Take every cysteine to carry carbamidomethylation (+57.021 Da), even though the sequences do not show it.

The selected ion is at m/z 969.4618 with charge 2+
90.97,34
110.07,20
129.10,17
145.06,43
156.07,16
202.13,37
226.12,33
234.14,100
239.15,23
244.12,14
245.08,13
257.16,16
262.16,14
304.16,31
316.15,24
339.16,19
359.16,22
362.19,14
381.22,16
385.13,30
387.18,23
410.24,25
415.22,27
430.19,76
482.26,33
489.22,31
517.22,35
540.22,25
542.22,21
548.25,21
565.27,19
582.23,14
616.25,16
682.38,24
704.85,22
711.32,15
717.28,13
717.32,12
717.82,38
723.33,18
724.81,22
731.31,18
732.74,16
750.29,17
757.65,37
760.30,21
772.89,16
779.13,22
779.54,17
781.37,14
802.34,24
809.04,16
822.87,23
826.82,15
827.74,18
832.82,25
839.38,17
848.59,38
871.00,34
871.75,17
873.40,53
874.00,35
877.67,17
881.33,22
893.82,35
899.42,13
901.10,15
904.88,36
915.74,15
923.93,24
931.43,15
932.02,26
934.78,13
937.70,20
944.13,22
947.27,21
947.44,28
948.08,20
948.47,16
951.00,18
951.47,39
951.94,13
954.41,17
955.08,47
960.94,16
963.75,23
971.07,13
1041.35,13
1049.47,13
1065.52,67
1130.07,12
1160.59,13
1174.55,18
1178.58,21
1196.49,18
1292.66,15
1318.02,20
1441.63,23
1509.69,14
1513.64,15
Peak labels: 129.10: y1-H2O, 145.06: b1, 226.12: b2-H2O, 234.14: y2, 244.12: b2, 316.15: int DTV, 359.16: b3, 381.22: y3, 430.19: b4, 482.26: y4, 517.22: b5, 682.38: y6, 760.30: b7, 781.37: y15-H2O++, 839.38: y16-NH3++, 873.40: b8, 951.47: y9, 960.94: precursor-NH3++, 1065.52: y10, 1160.59: y11-H2O, 1292.66: y12
First choice: (carb)-TVDASENINPGDTVTFSK
Estimated confidence: 0.90
Runners-up: n/a
Modifications: carbamylation on the N-terminus; Elemental formula: C81H128N22O33; Calculated monoisotopic mass: 1936.9014 Da; Precursor error: +3.9 ppm; Share of listed intensity explained: 29%; Backbone bonds with an ion: 13 of 17; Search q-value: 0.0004; Observed mass: 1936.909 Da

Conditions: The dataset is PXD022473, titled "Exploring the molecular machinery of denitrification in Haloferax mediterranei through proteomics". Source organism: Haloferax mediterranei ATCC 33500. The proteins underwent trypsin digestion. Fragmented using CID.